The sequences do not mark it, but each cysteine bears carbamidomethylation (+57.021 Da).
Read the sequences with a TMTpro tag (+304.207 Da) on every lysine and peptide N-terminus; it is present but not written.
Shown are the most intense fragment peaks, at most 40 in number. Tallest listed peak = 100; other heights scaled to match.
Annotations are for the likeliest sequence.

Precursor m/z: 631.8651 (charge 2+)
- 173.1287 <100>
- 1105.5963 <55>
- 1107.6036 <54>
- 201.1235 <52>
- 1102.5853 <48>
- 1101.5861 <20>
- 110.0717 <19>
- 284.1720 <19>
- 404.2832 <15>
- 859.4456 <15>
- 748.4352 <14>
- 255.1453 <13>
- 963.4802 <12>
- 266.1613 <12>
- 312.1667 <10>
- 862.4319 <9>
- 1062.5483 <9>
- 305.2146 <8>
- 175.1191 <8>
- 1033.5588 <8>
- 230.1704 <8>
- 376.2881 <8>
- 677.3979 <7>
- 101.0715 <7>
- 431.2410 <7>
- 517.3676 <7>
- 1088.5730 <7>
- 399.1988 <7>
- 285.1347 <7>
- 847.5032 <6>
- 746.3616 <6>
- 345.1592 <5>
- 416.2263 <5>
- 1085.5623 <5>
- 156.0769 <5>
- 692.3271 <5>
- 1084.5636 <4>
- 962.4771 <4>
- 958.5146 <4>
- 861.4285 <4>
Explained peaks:
m/z 175.1191: y1 +R
m/z 416.2263: y4 +SGP
m/z 746.3616: y7 +CAV
m/z 859.4456: y8 +L
m/z 404.2832: b1 +V
m/z 517.3676: b2 +L
m/z 677.3979: b3 +C
m/z 748.4352: b4 +A
m/z 847.5032: b5 +V
m/z 255.1453: y2-NH3
m/z 312.1667: y3-NH3
m/z 399.1988: y4-NH3
m/z 376.2881: a1
m/z 305.2146: cleaved tag
Proposed peptide: VLCAVSGPR
Confidence in the match: 0.99
Mods: only the fixed ones
Share of listed intensity explained: 21%

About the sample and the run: Sample conditions: organism: Homo sapiens; influenza A virus; strain: A549; material: cells; fraction: F14. The enzyme used for digestion was trypsin. Fragmented using HCD.